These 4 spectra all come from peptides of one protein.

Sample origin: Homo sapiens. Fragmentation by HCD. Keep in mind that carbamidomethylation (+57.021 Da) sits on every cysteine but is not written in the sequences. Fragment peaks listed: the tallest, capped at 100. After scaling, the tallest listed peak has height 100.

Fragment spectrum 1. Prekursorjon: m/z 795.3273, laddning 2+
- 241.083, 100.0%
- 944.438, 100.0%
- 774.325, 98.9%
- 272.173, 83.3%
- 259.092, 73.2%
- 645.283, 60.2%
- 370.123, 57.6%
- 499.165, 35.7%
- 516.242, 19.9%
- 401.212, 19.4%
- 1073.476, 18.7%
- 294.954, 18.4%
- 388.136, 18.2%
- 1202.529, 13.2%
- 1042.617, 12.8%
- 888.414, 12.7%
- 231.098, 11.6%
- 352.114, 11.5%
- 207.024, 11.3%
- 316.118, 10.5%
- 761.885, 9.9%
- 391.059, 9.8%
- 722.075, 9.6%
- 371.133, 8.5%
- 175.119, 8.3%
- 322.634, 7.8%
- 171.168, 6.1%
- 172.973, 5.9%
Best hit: EEEEEGLEEDEPR
Confidence in the match: secure
Marked peaks: 175.12: y1; 231.10: a2; 241.08: b2-H2O; 259.09: b2; 272.17: y2; 370.12: b3-H2O; 388.14: b3; 401.21: y3; 499.17: b4-H2O; 516.24: y4; 645.28: y5; 774.33: y6; 944.44: y8; 1073.48: y9; 1202.53: y10

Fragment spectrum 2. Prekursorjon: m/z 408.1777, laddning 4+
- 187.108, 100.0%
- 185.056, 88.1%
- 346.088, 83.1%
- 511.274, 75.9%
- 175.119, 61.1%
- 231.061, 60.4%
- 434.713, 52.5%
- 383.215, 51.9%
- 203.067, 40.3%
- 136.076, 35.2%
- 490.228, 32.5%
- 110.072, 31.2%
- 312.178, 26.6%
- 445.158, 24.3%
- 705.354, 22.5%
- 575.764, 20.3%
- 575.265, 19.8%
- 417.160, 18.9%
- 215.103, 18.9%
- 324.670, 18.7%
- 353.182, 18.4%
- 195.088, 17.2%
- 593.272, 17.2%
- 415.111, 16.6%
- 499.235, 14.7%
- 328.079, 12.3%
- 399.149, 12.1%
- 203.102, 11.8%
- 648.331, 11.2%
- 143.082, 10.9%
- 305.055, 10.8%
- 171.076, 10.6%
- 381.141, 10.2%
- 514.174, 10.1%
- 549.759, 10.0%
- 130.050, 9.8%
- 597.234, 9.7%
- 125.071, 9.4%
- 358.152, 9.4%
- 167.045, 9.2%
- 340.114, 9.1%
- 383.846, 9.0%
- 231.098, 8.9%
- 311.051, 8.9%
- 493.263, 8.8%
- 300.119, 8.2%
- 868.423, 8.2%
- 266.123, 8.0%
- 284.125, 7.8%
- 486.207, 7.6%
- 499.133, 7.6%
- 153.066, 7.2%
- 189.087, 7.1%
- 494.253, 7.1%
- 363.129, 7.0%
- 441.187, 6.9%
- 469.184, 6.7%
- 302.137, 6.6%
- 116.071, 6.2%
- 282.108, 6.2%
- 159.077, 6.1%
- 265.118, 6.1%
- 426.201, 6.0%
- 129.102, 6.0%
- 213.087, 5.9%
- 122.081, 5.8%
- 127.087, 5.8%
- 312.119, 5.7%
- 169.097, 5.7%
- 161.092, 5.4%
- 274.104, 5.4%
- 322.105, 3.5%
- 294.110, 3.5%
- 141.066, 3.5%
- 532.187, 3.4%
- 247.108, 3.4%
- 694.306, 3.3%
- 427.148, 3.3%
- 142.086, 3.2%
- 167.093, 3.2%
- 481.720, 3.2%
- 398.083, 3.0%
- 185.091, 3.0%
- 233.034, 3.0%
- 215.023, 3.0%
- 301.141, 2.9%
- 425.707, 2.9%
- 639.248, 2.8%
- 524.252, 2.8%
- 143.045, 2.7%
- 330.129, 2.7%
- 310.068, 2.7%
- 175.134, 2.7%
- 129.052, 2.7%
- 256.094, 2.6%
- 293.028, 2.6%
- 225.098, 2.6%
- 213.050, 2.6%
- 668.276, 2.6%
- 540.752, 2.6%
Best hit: DDDVSTEYGHQAHR
Confidence in the match: secure
Marked peaks: 110.07: Imm-H; 136.08: Imm-Y; 161.09: int. ST-CO; 167.09: int. GH-CO; 169.10: int. VS-H2O; 171.08: int. ST-H2O; 175.12: y1; 187.11: int. VS; 189.09: int. ST; 195.09: int. GH; 203.07: a2; 203.10: int. TE-CO; 213.05: b2-H2O; 213.09: int. TE-H2O; 215.10: int. DV; 231.06: b2; 231.10: int. TE; 266.12: int. HQ; 284.13: int. DVS-H2O; 302.14: int. DVS; 312.18: y2; 324.67: y5 2+; 328.08: b3-H2O; 330.13: int. DDV; 346.09: b3; 353.18: y6 2+; 358.15: int. YGH; 383.22: y3; 417.16: a4; 426.20: y7-NH3 2+; 427.15: b4-H2O; 434.71: y7 2+; 445.16: b4; 486.21: int. YGHQ; 490.23: y8-H2O 2+; 493.26: y4-H2O; 499.24: y8 2+; 511.27: y4; 514.17: b5-H2O; 532.19: b5; 540.75: y9-H2O 2+; 549.76: y9 2+; 593.27: y10 2+; 648.33: y5; 705.35: y6; 868.42: y7

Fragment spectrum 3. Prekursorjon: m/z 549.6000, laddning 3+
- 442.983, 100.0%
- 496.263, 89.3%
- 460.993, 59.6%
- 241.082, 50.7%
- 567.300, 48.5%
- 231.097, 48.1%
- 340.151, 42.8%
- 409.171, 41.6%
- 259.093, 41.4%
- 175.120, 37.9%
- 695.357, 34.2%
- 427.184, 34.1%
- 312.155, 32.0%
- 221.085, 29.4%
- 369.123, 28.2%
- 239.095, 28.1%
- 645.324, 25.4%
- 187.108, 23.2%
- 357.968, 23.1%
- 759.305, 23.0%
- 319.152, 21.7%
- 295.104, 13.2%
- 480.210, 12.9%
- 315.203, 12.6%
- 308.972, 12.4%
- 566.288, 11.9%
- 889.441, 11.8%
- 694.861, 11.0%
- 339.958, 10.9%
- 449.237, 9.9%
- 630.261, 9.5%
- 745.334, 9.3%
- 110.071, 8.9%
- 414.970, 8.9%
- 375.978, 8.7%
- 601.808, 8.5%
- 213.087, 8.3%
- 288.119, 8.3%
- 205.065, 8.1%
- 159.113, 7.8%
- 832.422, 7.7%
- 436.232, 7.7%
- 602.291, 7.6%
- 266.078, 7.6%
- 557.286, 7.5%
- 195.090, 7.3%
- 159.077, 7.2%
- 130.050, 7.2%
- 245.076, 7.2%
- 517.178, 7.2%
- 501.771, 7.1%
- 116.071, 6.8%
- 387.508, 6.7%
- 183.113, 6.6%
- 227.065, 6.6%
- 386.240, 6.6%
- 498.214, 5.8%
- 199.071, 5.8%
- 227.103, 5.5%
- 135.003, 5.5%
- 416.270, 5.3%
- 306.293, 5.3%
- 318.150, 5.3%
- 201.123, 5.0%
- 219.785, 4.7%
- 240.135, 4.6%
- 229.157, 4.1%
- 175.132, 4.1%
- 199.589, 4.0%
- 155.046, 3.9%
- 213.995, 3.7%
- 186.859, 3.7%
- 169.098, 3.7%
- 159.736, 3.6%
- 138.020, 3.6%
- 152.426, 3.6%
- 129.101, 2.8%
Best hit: EEVSAELGHQAPSHR
Confidence in the match: secure
Marked peaks: 110.07: Imm-H; 159.08: int. SA; 159.11: int. VS-CO; 169.10: int. AP; 175.12: y1; 187.11: int. VS; 195.09: int. GH; 231.10: a2; 241.08: b2-H2O; 259.09: b2; 288.12: int. SAE; 340.15: b3-H2O; 427.18: b4-H2O; 436.23: int. LGHQ; 496.26: y4; 498.21: b5-H2O; 501.77: y9 2+; 557.29: y10-H2O 2+; 566.29: y10 2+; 567.30: y5; 601.81: y11 2+; 645.32: y12 2+; 694.86: y13 2+; 695.36: y6; 832.42: y7; 889.44: y8

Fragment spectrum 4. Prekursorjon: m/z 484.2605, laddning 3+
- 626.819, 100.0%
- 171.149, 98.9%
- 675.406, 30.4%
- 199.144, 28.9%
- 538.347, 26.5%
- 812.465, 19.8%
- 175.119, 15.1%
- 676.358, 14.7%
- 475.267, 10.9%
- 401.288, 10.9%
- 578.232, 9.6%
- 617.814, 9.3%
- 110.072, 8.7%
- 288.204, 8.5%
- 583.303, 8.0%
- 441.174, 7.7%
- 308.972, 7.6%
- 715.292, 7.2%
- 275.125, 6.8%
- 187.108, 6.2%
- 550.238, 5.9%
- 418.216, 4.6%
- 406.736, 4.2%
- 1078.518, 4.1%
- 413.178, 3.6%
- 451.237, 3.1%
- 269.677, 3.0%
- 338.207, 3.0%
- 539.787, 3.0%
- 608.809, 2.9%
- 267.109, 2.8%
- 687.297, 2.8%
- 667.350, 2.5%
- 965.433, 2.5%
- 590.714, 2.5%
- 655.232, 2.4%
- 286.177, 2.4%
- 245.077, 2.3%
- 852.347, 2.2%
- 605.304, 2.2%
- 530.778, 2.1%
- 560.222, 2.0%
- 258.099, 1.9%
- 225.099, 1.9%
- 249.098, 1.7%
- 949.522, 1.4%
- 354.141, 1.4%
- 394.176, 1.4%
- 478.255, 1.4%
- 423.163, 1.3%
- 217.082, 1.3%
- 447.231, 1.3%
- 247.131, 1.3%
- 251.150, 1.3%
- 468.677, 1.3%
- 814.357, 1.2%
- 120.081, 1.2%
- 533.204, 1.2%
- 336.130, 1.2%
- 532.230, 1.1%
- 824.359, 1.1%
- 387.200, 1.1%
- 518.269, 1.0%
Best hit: VVSSEHHHHILR
Confidence in the match: secure
Marked peaks: 110.07: Imm-H; 171.15: a2; 175.12: y1; 187.11: int. VS; 199.14: b2; 217.08: int. SE; 247.13: int. HH-CO; 249.10: int. EH-H2O; 251.15: int. HI; 267.11: int. EH; 269.68: y4 2+; 275.13: int. HH; 286.18: b3; 288.20: y2; 336.13: int. SEH-H2O; 338.21: y5 2+; 354.14: int. SEH; 401.29: y3; 406.74: y6 2+; 418.22: y10 3+; 441.17: int. SSEH; 451.24: y11 3+; 475.27: y7 2+; 478.26: p-H2O 3+; 530.78: y8-H2O 2+; 538.35: y4; 539.79: y8 2+; 583.30: y9 2+; 617.81: y10-H2O 2+; 626.82: y10 2+; 667.35: y11-H2O 2+; 675.41: y5; 676.36: y11 2+; 812.47: y6; 949.52: y7

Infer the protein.
Sarcoplasmic reticulum histidine-rich calcium-binding protein (HRC, P23327).

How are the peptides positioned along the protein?
VVSSEHHHHILR (168-179), DDDVSTEYGHQAHR (307-320), EEVSAELGHQAPSHR (428-442), EEEEEGLEEDEPR (571-583).

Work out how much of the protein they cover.
54 of 699 residues; coverage 8%.